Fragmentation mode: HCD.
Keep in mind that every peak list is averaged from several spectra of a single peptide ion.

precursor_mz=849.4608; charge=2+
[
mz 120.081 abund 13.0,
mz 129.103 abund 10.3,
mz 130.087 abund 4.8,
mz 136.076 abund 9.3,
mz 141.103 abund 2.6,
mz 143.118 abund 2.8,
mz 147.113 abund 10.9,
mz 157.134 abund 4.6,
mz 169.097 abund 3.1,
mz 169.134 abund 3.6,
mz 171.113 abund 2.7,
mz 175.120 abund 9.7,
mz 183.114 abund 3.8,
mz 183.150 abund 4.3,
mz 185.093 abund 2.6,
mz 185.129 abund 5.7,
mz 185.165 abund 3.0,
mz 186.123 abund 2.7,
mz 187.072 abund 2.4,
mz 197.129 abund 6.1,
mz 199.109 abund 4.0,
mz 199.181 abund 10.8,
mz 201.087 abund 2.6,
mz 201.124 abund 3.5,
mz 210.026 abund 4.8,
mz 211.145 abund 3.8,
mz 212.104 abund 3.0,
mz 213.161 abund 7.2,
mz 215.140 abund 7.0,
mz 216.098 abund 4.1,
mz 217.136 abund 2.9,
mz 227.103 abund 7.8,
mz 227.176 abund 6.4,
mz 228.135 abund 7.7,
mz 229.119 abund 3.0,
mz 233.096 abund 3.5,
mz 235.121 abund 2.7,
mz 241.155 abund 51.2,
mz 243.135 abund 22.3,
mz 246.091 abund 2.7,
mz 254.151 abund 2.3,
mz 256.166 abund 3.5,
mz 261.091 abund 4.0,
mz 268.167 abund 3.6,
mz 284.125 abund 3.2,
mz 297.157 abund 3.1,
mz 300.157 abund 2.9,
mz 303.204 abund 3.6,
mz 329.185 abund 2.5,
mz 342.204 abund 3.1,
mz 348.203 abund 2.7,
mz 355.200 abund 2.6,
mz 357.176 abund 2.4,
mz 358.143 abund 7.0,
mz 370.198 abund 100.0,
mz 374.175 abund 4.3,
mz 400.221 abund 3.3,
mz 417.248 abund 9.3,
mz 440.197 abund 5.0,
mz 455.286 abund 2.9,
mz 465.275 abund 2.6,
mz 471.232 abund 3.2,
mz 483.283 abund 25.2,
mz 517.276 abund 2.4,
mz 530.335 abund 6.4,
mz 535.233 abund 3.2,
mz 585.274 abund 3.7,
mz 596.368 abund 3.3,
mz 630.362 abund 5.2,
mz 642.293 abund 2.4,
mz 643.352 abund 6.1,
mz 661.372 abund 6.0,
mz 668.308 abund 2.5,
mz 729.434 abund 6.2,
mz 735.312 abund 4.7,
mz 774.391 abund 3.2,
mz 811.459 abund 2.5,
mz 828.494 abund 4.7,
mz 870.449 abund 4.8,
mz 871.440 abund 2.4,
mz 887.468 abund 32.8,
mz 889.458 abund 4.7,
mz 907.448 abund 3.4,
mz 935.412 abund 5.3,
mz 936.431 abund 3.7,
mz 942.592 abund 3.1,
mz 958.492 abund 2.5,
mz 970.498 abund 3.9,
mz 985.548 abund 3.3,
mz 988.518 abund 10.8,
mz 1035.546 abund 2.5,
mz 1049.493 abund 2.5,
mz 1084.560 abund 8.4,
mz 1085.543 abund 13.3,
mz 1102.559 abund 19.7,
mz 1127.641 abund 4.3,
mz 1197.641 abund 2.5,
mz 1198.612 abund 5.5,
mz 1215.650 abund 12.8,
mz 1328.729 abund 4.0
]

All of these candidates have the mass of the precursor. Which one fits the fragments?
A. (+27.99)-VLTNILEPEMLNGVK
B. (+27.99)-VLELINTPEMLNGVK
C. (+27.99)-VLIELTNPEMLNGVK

Which one? B, (+27.99)-VLELINTPEMLNGVK. Matched ions (b and y): 9 for A, 15 for B and 12 for C.

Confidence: confident, 99%
Fragment annotation: 147.113 -> y1, 303.204 -> y3, 417.248 -> y4, 530.335 -> y5, 661.372 -> y6, 887.468 -> y8, 988.518 -> y9, 1102.559 -> y10, 1215.650 -> y11, 1328.729 -> y12, 241.155 -> b2, 370.198 -> b3, 483.283 -> b4, 596.368 -> b5, 811.459 -> b7, 129.103 -> y1-18, 130.087 -> y1-17, 400.221 -> y4-17, 870.449 -> y8-17, 970.498 -> y9-18, 1084.560 -> y10-18, 1085.543 -> y10-17, 1197.641 -> y11-18, 1198.612 -> y11-17, 465.275 -> b4-18, 213.161 -> a2, 342.204 -> a3, 455.286 -> a4, 171.113 -> int TP-28, 199.109 -> int TP, 199.181 -> int LI-28, 215.140 -> int LE-28, 216.098 -> int NT, 227.103 -> int PE, 227.176 -> int LI, 228.135 -> int IN, 233.096 -> int EM-28, 243.135 -> int LE, 261.091 -> int EM, 329.185 -> int INT, 358.143 -> int PEM, 374.175 -> int EML, 471.232 -> int PEML, 585.274 -> int PEMLN, 642.293 -> int PEMLNG, 871.440 -> y8-17+i